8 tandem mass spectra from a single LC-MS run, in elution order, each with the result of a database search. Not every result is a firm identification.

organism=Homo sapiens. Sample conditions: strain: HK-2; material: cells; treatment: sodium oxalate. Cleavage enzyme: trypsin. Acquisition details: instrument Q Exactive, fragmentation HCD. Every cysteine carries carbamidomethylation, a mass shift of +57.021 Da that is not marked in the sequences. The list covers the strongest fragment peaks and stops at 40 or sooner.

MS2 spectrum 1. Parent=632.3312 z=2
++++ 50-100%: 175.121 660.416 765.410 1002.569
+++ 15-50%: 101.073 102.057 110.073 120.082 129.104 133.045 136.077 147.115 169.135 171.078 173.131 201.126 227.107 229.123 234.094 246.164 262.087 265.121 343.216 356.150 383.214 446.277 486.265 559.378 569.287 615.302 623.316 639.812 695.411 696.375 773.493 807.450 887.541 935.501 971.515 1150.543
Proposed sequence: CTDNLTLTVAR
Confidence in the match: almost certain
Close rivals: none
Labelled peaks: [(133.05, "a1"), (175.12, "y1"), (234.09, "a2"), (262.09, "b2"), (446.28, "y4"), (660.42, "y6"), (773.49, "y7"), (887.54, "y8"), (1002.57, "y9")]

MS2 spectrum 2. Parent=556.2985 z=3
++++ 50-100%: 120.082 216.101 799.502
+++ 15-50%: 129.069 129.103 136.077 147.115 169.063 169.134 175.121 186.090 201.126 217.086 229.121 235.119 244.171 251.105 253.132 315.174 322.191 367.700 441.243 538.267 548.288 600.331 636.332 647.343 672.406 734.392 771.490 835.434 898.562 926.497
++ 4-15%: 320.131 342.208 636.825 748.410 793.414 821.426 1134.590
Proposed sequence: GQPIHAELSPVTDFR
Confidence in the match: almost certain
Close rivals: none
Labelled peaks: [(120.08, "immonium F"), (169.06, "b2-NH3"), (175.12, "y1"), (186.09, "b2"), (322.19, "y2"), (367.70, "y6^2+"), (538.27, "y4"), (548.29, "internal PIHAE"), (636.33, "y11^2+"), (734.39, "y6"), (821.43, "y7"), (1134.59, "y10")]

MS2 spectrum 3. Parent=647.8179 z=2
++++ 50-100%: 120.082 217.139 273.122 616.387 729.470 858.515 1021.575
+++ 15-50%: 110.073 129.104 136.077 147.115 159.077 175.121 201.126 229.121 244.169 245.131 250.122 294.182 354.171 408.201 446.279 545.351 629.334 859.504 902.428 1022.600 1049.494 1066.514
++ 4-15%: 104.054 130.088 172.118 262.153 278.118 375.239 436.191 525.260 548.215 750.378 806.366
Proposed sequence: VEAMNFADIER
Confidence in the match: less likely
Close rivals: none
Labelled peaks: [(104.05, "immonium M"), (120.08, "immonium F"), (175.12, "y1"), (201.13, "a2"), (229.12, "b2"), (750.38, "y6"), (1066.51, "y9")]

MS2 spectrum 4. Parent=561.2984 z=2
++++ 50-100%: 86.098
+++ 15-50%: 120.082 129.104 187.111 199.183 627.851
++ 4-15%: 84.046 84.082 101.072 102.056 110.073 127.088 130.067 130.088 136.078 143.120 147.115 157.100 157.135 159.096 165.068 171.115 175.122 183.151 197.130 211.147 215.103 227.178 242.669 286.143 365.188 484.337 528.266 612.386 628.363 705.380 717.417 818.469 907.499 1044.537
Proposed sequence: DVAMNIIMSK
Confidence in the match: less likely
Close rivals: none
Labelled peaks: [(84.08, "immonium K-NH3"), (86.10, "immonium L/I"), (129.10, "y1-H2O"), (130.09, "y1-NH3"), (147.12, "y1"), (187.11, "a2"), (215.10, "b2"), (286.14, "b3"), (365.19, "y3")]

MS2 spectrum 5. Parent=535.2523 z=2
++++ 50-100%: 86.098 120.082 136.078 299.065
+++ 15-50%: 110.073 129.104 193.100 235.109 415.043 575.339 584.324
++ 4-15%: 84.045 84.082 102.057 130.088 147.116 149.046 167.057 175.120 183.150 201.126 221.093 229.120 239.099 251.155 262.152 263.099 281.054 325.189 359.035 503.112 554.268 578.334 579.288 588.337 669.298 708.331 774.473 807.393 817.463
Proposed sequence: unknown

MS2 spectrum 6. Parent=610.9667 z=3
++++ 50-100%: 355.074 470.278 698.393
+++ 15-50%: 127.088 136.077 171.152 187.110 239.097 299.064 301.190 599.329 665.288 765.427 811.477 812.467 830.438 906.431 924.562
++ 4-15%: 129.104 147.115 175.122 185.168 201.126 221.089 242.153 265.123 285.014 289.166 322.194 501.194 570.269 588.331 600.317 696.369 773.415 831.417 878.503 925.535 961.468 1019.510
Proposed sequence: DAENAIQQMGGQWLGGR
Confidence in the match: highly likely
Close rivals: none
Labelled peaks: [(175.12, "y1"), (289.17, "y3"), (501.19, "b5"), (588.33, "y5"), (773.42, "y7"), (830.44, "y8"), (961.47, "y9")]

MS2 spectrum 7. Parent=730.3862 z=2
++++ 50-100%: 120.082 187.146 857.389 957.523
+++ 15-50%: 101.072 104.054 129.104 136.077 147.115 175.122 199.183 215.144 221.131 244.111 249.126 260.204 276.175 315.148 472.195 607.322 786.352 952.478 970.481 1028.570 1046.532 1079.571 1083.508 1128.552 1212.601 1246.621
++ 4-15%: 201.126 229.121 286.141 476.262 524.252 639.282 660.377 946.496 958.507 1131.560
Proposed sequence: GWAVEQELASLEK
Confidence in the match: less likely
Close rivals: none
Labelled peaks: [(101.07, "immonium Q"), (129.10, "y1-H2O"), (147.12, "y1"), (244.11, "b2"), (315.15, "b3"), (1046.53, "y9")]

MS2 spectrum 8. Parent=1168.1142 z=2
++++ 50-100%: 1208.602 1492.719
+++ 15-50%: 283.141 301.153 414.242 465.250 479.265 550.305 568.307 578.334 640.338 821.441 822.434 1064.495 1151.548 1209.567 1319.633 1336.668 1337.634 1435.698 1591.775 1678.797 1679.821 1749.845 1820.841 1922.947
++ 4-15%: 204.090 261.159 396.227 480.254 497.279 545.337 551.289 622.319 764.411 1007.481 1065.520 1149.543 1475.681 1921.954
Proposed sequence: EK[Carbamyl]LTAASVGVQGSGWGWLGFNK
Confidence in the match: highly likely
Close rivals: none
Labelled peaks: [(261.16, "y2"), (283.14, "b2-H2O"), (301.15, "b2"), (396.23, "b3-H2O"), (414.24, "b3"), (465.25, "y4"), (497.28, "b4-H2O"), (568.31, "b5-H2O"), (578.33, "y5"), (640.34, "b6-NH3"), (764.41, "y6"), (821.44, "y7"), (1151.55, "y10"), (1208.60, "y11"), (1319.63, "y12-NH3"), (1336.67, "y12"), (1435.70, "y13"), (1475.68, "y14-NH3"), (1492.72, "y14"), (1591.78, "y15"), (1749.85, "y17"), (1921.95, "y19"), (1922.95, "y19 13C")]